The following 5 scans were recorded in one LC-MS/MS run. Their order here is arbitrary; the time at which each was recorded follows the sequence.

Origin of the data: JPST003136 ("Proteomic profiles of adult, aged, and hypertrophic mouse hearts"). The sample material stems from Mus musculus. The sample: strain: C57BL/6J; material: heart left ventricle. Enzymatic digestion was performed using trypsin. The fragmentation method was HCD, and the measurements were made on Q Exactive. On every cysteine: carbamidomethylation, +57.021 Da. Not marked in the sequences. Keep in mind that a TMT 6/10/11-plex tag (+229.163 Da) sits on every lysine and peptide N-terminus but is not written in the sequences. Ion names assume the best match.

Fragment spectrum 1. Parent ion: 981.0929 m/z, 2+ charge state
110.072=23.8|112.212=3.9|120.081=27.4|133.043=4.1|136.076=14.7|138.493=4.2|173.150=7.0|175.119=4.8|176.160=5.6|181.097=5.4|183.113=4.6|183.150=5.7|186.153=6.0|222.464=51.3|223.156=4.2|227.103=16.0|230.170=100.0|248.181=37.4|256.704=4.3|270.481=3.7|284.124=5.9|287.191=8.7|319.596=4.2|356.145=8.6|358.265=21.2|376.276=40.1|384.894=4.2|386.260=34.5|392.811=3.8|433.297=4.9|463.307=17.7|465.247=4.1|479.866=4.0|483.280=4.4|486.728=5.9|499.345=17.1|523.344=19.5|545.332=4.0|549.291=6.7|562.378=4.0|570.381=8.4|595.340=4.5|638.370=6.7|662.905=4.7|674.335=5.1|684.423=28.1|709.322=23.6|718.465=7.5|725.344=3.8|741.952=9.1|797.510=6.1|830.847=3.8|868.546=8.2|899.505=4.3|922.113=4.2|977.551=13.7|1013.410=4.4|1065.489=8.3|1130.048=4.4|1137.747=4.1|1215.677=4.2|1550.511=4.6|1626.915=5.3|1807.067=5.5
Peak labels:
mz,ion
376.276,y1 +K
463.307,y2 +S
562.378,y3 +V
718.465,y5 +GV
287.191,b1 +G
386.260,b2 +V
499.345,b3 +I
570.381,b4 +A
684.423,b5 +N
797.510,b6 +I
868.546,b7 +A
358.265,a2
120.081,imm F
230.170,cleaved tag
Proposed sequence: GVIANIALFDGVVSK [0.99]
RT (min): 79.6

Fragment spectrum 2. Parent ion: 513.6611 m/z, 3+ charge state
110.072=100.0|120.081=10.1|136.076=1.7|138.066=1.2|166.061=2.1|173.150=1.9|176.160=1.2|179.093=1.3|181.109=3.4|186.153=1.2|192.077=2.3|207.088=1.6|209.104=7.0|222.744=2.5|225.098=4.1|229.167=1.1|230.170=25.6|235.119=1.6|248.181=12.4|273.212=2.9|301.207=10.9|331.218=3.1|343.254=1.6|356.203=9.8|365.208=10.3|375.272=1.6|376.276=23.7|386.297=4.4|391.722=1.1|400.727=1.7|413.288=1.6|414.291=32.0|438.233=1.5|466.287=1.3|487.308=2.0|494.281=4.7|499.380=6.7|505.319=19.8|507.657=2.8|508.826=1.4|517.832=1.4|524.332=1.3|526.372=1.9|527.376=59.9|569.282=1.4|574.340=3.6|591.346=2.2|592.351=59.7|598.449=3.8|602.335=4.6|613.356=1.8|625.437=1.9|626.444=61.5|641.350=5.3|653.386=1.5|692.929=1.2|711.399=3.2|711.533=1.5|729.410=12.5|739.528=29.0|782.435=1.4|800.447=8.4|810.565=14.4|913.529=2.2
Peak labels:
mz,ion
376.276,y1 +K
505.319,y2 +E
592.351,y3 +S
729.410,y4 +H
365.208,y4++
800.447,y5 +A
400.727,y5++
913.529,y6 +L
301.207,b1 +A
414.291,b2 +L
527.376,b3 +I
626.444,b4 +V
739.528,b5 +L
810.565,b6 +A
517.832,b8++ +HS
487.308,y2-H2O
574.340,y3-H2O
711.399,y4-H2O
356.203,y4-H2O++
782.435,y5-H2O
391.722,y5-H2O++
508.826,b8-H2O++
273.212,a1
386.297,a2
499.380,a3
598.449,a4
711.533,a5
507.657,precursor-H2O+++
181.109,int(AH-CO)
207.088,int(HS-H2O)
209.104,int(AH)
225.098,int(HS)
110.072,imm H
230.170,cleaved tag
Proposed sequence: ALIVLAHSEK [0.99]
RT (min): 46.3

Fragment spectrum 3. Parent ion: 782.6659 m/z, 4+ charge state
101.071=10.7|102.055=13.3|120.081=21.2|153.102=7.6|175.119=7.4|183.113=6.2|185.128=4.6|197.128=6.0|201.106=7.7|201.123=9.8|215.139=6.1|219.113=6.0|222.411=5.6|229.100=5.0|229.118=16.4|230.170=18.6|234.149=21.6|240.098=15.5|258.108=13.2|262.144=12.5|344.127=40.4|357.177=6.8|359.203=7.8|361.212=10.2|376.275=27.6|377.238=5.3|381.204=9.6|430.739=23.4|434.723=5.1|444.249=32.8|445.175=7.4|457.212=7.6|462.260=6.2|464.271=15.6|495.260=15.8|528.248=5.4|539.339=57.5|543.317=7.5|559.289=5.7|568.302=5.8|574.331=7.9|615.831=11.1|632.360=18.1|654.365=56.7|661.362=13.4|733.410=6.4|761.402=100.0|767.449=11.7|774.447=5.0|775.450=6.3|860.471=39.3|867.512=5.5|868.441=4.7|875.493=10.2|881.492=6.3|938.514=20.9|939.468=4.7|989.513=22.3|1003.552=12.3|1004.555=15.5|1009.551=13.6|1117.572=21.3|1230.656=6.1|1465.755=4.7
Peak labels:
mz,ion
376.275,y1 +K
539.339,y2 +Y
654.365,y3 +D
767.449,y4 +I
881.492,y5 +N
938.514,y6 +G
1009.551,y7 +A
1465.755,y11
377.238,b1 +F
464.271,b2 +S
632.360,b4 +PA
761.402,b5 +E
860.471,b6 +V
989.513,b7 +E
1117.572,b8 +Q
1230.656,b9 +L
543.317,b3-H2O
733.410,a5
185.128,int(AL)
197.128,int(LT-H2O)
201.106,int(PM-CO)
201.123,int(EV-CO)
215.139,int(LT)
219.113,int(FA)
229.100,int(PM)
229.118,int(EV)
240.098,int(EQ-H2O)
258.108,int(EQ)
344.127,int(PMD)
357.177,int(VEQ)
445.175,int(TPMD)
457.212,int(PMDL)
528.248,int(PMDLA)
101.071,imm Q
102.055,imm E
120.081,imm F
230.170,cleaved tag
Proposed sequence: FSPAEVEQLFALTPMDLAGNIDYK [0.99]
RT (min): 101.3

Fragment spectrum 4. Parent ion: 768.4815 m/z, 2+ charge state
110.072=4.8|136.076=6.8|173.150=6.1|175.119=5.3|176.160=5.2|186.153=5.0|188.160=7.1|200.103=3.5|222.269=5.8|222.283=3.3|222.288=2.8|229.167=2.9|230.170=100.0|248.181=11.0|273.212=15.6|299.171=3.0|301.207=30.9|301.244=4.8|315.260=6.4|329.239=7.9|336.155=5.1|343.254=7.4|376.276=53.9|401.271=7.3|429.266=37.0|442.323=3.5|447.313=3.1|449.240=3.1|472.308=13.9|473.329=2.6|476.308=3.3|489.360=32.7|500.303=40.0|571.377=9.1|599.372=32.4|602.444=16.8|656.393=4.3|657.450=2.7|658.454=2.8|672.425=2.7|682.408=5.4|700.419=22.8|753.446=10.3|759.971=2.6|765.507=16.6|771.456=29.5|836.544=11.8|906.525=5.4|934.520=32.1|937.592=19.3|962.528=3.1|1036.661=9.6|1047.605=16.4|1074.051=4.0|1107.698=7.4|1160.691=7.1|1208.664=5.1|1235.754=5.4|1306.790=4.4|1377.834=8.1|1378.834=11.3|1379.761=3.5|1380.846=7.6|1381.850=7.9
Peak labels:
mz,ion
376.276,y1 +K
489.360,y2 +I
602.444,y3 +I
765.507,y4 +Y
836.544,y5 +A
937.592,y6 +T
1036.661,y7 +V
1107.698,y8 +A
1235.754,y9 +Q
301.207,b1 +A
429.266,b2 +Q
500.303,b3 +A
599.372,b4 +V
700.419,b5 +T
771.456,b6 +A
934.520,b7 +Y
1047.605,b8 +I
1160.691,b9 +I
682.408,b5-H2O
753.446,b6-H2O
273.212,a1
401.271,a2
472.308,a3
571.377,a4
672.425,a5
906.525,a7
759.971,precursor-NH3++
200.103,int(QA)
299.171,int(QAV)
336.155,int(TAY)
449.240,int(TAYI)
136.076,imm Y
230.170,cleaved tag
Proposed sequence: AQAVTAYIIK [0.99]
RT (min): 56.8

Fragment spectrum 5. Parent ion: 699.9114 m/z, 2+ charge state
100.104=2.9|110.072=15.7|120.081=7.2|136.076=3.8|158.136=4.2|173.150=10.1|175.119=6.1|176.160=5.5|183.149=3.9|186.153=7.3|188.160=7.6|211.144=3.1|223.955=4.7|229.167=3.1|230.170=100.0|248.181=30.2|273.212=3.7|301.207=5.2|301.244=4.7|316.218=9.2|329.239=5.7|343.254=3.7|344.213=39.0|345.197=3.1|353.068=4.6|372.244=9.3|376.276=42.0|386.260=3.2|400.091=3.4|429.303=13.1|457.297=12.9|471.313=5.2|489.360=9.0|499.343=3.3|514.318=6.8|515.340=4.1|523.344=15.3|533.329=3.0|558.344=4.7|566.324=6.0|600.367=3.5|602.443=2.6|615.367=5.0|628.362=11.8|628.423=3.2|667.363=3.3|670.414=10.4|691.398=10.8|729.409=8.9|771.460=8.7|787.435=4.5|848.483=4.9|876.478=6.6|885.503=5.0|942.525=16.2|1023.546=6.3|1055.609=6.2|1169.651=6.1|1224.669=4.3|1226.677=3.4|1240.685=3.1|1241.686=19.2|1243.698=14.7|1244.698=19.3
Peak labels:
mz,ion
376.276,y1 +K
523.344,y2 +F
670.414,y3 +F
771.460,y4 +T
885.503,y5 +N
942.525,y6 +G
1055.609,y7 +I
344.213,b1 +N
457.297,b2 +I
514.318,b3 +G
628.362,b4 +N
729.409,b5 +T
876.478,b6 +F
1023.546,b7 +F
316.218,a1
429.303,a2
600.367,a4
848.483,a6
691.398,precursor-NH3++
120.081,imm F
230.170,cleaved tag
Proposed sequence: NIGNTFFK [0.99]
RT (min): 53.1